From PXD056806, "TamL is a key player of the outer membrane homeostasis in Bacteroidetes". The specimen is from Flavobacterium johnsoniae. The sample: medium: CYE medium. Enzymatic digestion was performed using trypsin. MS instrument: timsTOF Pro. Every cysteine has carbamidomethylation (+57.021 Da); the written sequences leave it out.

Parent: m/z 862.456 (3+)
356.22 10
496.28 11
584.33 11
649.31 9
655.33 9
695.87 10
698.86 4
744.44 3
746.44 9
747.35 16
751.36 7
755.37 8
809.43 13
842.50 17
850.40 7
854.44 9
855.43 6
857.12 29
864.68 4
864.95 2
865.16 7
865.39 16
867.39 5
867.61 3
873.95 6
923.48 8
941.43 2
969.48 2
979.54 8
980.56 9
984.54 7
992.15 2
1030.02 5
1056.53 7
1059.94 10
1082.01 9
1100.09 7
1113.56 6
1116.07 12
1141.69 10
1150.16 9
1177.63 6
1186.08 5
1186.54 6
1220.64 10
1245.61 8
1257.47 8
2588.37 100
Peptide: ELLFDHVDILPENAHVPDGLLTK
P(correct): 90%
PTMs: none; Molecular formula: C118H185N29O36; Monoisotopic mass: 2584.3537 Da; Matched intensity: 17%; Bonds covered: 9 of 22; Precursor neutral mass: 2584.346 Da
Annotated peaks:
| m/z | ion |
|---|---|
| 356.22 | b(3) |
| 695.87 | y(13)++ |
| 755.37 | b(6) |
| 842.50 | y(8) |
| 854.44 | b(7) |
| 969.48 | b(8) |
| 979.54 | y(9) |
| 984.54 | y(18)++ |
| 1056.53 | b(19)++ |
| 1177.63 | b(10)-H2O |